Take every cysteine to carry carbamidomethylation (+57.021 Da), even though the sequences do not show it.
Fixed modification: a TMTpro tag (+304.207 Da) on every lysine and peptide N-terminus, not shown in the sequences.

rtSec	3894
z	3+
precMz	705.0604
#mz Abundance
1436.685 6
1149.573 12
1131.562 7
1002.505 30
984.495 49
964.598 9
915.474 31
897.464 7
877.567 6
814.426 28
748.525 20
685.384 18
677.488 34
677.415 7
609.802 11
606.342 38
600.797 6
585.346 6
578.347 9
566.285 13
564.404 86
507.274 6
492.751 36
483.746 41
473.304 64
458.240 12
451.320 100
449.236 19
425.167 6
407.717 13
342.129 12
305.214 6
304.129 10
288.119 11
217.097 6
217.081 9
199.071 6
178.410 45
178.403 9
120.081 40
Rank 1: PAPDETSFSEALLK
Assignment confidence: confident, 99%
Modifications: only the fixed ones | Formula: C83[13C]14H155N17[15N]4O30 | Precursor mass error: -0.3 ppm | Intensity explained: 67% | Bonds covered: 11 of 13 | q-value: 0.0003 | Protein match: Interleukin enhancer-binding factor 2 (ILF2, Q12905) | Residues: 46-59
Assigned peaks: [(120.081, "F immonium"), (199.071, "int(SE-H2O)"), (217.081, "int(SE)"), (288.119, "int(SEA)"), (305.214, "cleaved tag"), (342.129, "int(PDE)"), (451.320, "y1+"), (473.304, "b2+"), (564.404, "y2+"), (677.488, "y3+"), (685.384, "b4+"), (748.525, "y4+"), (814.426, "b5+"), (877.567, "y5+"), (897.464, "b6-H2O+"), (915.474, "b6+"), (964.598, "y6+"), (984.495, "b7-H2O+"), (1002.505, "b7+"), (1131.562, "b8-H2O+"), (1149.573, "b8+"), (1436.685, "b11+")]

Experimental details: organism=Homo sapiens. The peptides come from proteins digested with trypsin. Acquisition details: instrument Orbitrap Fusion Lumos, fragmentation HCD.